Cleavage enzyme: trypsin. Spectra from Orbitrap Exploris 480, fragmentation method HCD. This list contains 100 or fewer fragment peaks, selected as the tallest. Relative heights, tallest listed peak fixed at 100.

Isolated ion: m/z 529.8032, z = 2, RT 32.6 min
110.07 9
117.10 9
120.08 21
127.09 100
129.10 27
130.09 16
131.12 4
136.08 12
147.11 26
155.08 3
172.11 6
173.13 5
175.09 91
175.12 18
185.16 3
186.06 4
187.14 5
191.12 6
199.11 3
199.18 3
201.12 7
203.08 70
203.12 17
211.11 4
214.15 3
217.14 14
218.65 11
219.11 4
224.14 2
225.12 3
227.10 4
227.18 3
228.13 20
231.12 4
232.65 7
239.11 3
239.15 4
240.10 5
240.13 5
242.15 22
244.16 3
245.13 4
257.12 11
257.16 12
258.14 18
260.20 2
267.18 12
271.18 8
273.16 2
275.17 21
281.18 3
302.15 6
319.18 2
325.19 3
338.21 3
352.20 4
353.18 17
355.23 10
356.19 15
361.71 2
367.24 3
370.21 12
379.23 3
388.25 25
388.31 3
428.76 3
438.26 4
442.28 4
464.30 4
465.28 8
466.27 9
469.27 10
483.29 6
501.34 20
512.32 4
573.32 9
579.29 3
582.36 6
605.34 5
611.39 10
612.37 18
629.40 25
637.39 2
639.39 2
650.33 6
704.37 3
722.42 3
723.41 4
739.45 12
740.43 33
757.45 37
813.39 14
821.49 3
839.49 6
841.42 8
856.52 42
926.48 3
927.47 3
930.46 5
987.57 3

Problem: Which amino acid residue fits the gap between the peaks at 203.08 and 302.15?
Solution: Here the gap is 99.07, a match for valine (V) with its residue mass of 99.07.

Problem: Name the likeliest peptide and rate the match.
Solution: AMVQQLLQK
Estimated probability: 0.99

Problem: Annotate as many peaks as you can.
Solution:
147.11,y1
275.17,y2
388.25,y3
501.34,y4
629.40,y5
757.45,y6
379.23,y6^2
856.52,y7
428.76,y7^2
987.57,y8
203.08,b2
302.15,b3
129.10,y1-18
130.09,y1-17
257.16,y2-18
258.14,y2-17
612.37,y5-17
740.43,y6-17
839.49,y7-17
175.09,a2
199.18,int LL-28
203.12,int MV-28
214.15,int QL-28
227.18,int LL
228.13,int VQ
231.12,int MV
242.15,int QL
257.12,int QQ
355.23,int QLL
356.19,int VQQ
469.27,int VQQL
483.29,int QQLL
Likely also present: LPRPPPPEMPESLK (3+, m/z 529.95): y2 260.20, b3 367.24, b4 464.30, y5 573.32, y6 704.37, y8 930.46